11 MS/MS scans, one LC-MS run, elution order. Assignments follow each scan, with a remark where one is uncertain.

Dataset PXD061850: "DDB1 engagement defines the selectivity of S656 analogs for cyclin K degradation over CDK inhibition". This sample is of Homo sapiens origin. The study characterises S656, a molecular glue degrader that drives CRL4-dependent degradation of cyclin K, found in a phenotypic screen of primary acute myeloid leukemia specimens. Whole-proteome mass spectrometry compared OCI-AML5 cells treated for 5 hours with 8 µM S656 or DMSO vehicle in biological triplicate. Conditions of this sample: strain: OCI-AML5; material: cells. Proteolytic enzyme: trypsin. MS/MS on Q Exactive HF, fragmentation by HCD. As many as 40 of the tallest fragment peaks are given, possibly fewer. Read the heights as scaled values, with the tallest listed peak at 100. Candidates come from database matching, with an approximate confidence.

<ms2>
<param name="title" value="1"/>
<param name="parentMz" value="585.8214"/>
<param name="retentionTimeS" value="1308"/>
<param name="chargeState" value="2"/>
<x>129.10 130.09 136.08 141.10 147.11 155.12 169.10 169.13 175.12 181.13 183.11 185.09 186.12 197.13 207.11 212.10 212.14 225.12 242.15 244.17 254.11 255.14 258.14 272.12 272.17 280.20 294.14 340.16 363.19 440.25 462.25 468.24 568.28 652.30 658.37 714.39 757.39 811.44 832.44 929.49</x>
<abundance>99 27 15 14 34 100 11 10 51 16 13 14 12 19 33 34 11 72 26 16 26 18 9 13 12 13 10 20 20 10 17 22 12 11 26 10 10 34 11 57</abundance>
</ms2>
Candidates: {"(+26)-SKPSSPVVSEK": "80%"}
Peak assignments:
ion	m/z
y1	147.11
y3	363.19
y4	462.25
y6	658.37
y8	832.44
y9	929.49
b2	242.15
y1-H2O	129.10
y1-NH3	130.09
y2-H2O	258.14
b2-NH3	225.12
internal-PSS-H2O	254.11
internal-PSS	272.12
internal-PSSPV	468.24

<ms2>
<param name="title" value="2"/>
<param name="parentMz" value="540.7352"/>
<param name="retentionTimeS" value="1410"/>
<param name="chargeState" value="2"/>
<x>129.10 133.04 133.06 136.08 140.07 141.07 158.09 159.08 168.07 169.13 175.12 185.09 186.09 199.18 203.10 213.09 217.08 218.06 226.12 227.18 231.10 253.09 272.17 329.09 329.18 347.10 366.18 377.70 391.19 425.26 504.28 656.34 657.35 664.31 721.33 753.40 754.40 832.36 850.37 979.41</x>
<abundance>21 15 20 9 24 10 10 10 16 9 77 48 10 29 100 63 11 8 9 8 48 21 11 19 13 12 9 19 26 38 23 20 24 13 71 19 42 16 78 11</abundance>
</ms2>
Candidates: {"TEEGC(cam)LSER": "99%"}
Peak assignments:
ion	m/z
y1	175.12
y3	391.19
y4	504.28
y5	664.31
y6	721.33
y7	850.37
y8	979.41
b2	231.10
y1-NH3	158.09
y7-H2O	832.36
b2-H2O	213.09
a2	203.10
internal-SE	217.08
internal-GC(cam)	218.06
internal-EGC(cam)-H2O	329.09
internal-EGC(cam)	347.10
C(cam) immonium	133.04

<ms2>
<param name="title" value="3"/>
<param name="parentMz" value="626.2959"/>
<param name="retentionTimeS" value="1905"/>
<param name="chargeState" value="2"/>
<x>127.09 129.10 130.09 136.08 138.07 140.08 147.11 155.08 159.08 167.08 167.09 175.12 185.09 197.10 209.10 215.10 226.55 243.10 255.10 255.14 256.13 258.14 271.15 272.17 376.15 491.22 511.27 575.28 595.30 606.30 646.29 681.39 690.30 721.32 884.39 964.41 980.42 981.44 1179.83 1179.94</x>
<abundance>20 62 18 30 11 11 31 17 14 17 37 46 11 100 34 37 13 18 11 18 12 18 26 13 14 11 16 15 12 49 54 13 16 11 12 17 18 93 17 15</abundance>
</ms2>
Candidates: {"(cam)-GRPYDYNGPR": "70%"}
Peak assignments:
ion	m/z
y1	175.12
y2	272.17
y5	606.30
y6	721.32
y7	884.39
y8	981.44
y8²⁺	491.22
b2	271.15
b5	646.29
b8	980.42
y2-NH3	255.14
y8-NH3	964.41
internal-PYD	376.15
Y immonium	136.08

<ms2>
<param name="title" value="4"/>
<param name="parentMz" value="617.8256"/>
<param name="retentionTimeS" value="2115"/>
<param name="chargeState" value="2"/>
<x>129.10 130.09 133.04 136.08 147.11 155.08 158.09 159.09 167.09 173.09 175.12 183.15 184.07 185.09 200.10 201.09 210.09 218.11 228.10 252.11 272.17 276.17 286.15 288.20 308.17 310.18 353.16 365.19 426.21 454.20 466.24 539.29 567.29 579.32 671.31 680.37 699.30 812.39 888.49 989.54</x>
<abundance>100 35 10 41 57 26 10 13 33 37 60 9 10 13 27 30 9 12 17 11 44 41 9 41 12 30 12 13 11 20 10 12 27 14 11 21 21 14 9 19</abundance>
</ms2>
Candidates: {"(+26)-DSGYLHLLYK": "30%", "SLHSSAVAATYK": "5%"}
Peak assignments (top candidate):
ion	m/z
y1	147.11
y2	310.18
b6	699.30
b7	812.39
y1-H2O	129.10
y1-NH3	130.09
y8-NH3	989.54
a2	201.09
Y immonium	136.08

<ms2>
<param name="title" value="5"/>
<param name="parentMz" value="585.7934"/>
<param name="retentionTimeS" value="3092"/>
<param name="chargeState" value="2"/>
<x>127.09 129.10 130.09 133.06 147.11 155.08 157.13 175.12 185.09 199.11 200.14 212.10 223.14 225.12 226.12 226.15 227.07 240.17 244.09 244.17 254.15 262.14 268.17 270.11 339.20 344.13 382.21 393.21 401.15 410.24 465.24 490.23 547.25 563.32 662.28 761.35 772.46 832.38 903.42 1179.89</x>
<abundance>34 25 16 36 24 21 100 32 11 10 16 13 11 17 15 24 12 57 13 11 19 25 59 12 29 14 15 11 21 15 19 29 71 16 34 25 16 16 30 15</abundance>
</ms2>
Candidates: {"(+26)-LQAAVDGPMDK": "90%"}
Peak assignments:
ion	m/z
y1	147.11
y2	262.14
y4	490.23
y5	547.25
y6	662.28
y7	761.35
y8	832.38
y9	903.42
b2	268.17
b3	339.20
b4	410.24
y1-H2O	129.10
y1-NH3	130.09
b4-NH3	393.21
a2	240.17
internal-GP-CO	127.09
internal-GP	155.08
internal-DGP	270.11
internal-PMD	344.13
internal-DGPM	401.15

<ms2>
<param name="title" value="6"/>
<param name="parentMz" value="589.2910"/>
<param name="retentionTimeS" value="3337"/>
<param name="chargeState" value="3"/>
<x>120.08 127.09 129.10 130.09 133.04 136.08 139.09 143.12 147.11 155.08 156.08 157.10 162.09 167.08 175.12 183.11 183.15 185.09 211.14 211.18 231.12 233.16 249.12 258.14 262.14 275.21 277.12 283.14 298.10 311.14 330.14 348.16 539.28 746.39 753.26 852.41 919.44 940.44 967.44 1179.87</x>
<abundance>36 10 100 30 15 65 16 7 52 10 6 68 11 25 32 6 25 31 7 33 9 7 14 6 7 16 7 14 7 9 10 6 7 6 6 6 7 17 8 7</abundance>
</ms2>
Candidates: {"(+26)-ASYFIC(cam)HDQETIKK": "35%"}
Peak assignments:
ion	m/z
y1	147.11
y2	275.21
b2	185.09
b3	348.16
y1-H2O	129.10
y1-NH3	130.09
b2-H2O	167.08
b3-H2O	330.14
a2	157.10
internal-YF-CO	283.14
internal-C(cam)H	298.10
internal-YF	311.14
F immonium	120.08
C(cam) immonium	133.04
Y immonium	136.08

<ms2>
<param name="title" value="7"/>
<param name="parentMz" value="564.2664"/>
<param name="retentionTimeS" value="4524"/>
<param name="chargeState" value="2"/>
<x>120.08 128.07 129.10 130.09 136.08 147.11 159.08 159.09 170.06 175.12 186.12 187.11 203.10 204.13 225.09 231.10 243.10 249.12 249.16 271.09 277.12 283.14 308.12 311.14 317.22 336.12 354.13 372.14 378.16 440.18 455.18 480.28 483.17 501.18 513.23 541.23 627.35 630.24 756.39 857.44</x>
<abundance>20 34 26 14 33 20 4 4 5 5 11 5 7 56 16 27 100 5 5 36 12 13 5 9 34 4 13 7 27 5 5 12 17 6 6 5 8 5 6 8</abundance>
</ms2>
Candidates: {"(+26)-DETEFYLGK": "90%"}
Peak assignments:
ion	m/z
y1	147.11
y2	204.13
y3	317.22
y4	480.28
y5	627.35
y6	756.39
y7	857.44
b2	271.09
b3	372.14
b4	501.18
y1-H2O	129.10
y1-NH3	130.09
y2-H2O	186.12
y2-NH3	187.11
b3-H2O	354.13
b4-H2O	483.17
b5-H2O	630.24
a2	243.10
internal-ET-CO	203.10
internal-ET	231.10
internal-EF-CO	249.12
internal-EF	277.12
internal-FY-CO	283.14
internal-FY	311.14
internal-TEF	378.16
internal-EFY	440.18
internal-TEFY	541.23
F immonium	120.08
Y immonium	136.08

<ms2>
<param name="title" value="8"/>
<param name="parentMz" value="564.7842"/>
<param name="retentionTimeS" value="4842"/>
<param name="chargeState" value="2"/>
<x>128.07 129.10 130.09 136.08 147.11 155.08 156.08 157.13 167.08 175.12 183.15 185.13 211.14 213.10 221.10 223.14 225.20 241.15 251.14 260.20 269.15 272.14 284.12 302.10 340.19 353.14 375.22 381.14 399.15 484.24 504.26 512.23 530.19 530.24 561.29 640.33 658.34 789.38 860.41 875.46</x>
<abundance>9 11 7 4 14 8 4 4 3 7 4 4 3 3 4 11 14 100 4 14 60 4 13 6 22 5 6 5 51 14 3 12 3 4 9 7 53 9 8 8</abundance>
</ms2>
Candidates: {"(+26)-ELAMPGEDLK": "90%"}
Peak assignments:
ion	m/z
y1	147.11
y2	260.20
y3	375.22
y4	504.26
y5	561.29
y6	658.34
y7	789.38
y8	860.41
b2	269.15
b3	340.19
y1-H2O	129.10
y1-NH3	130.09
y5-H2O²⁺	272.14
y6-H2O	640.33
b2-H2O	251.14
a1	128.07
a2	241.15
internal-PG	155.08
internal-LA-CO	157.13
internal-LA	185.13
internal-PGE	284.12
internal-GED	302.10
internal-PGED	399.15
internal-PGEDL	512.23

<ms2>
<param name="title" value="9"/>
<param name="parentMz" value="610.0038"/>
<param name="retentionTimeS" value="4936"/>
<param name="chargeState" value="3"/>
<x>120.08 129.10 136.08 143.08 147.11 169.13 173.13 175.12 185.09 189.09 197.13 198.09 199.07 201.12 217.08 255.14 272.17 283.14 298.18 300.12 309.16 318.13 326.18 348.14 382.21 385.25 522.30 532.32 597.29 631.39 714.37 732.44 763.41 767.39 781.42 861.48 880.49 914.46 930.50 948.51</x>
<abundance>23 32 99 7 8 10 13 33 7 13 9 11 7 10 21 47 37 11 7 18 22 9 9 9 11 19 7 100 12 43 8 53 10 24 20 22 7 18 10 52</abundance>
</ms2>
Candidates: {"(+26)-NGKPVTTGVSETVFLPR": "90%"}
Peak assignments:
ion	m/z
y1	175.12
y2	272.17
y3	385.25
y4	532.32
y5	631.39
y6	732.44
y7	861.48
y8	948.51
b2	198.09
b3	326.18
b5	522.30
b8	781.42
b9	880.49
y2-NH3	255.14
y8-H2O	930.50
b3-NH3	309.16
b8-H2O	763.41
b8-H2O²⁺	382.21
internal-PV-CO	169.13
internal-VT-CO	173.13
internal-SE-CO	189.09
internal-PV	197.13
internal-SE-H2O	199.07
internal-VT	201.12
internal-SE	217.08
internal-PVT	298.18
internal-SET-H2O	300.12
internal-SET	318.13
F immonium	120.08

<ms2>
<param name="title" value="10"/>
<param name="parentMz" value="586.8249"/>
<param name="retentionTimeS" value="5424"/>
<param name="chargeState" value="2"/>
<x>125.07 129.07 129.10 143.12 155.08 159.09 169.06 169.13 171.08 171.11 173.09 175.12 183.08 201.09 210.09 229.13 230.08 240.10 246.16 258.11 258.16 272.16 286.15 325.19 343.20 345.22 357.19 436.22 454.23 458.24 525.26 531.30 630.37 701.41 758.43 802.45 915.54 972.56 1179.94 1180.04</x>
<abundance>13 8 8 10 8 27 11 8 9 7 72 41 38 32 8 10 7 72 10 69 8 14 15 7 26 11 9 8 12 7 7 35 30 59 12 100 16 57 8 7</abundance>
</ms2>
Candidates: {"(+26)-SSGLTAVWVAR": "85%"}
Peak assignments:
ion	m/z
y1	175.12
y2	246.16
y3	345.22
y4	531.30
y5	630.37
y6	701.41
y7	802.45
y8	915.54
y9	972.56
b2	201.09
b3	258.11
y2-NH3	229.13
b2-H2O	183.08
b3-H2O	240.10
b5-H2O	454.23
b6-H2O	525.26
a2	173.09
internal-GL-CO	143.12
internal-GL	171.11
internal-VW-CO	258.16
internal-GLT	272.16
internal-VW	286.15
internal-GLTA	343.20
internal-AVW	357.19
internal-TAVW	458.24
W immonium	159.09

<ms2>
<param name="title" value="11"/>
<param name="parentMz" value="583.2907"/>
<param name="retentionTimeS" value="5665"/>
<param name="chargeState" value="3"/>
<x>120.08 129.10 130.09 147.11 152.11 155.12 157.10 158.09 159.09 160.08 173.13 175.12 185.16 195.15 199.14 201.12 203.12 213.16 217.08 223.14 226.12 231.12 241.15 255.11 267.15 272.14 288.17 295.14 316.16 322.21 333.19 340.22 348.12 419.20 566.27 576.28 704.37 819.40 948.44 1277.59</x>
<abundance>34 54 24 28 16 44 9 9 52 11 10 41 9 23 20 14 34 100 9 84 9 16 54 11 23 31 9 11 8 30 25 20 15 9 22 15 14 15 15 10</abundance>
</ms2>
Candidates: {"(+26)-LTVMTDLEDKNEWK": "90%"}
Peak assignments:
ion	m/z
y1	147.11
y2	333.19
y4	576.28
y5	704.37
y6	819.40
y7	948.44
y10	1277.59
b2	241.15
b3	340.22
y1-H2O	129.10
y1-NH3	130.09
y2-NH3	316.16
b2-H2O	223.14
b3-H2O	322.21
a2	213.16
internal-TV-CO	173.13
internal-TV	201.12
internal-VM-CO	203.12
internal-TD	217.08
internal-VM	231.12
internal-MTD	348.12
W immonium	159.09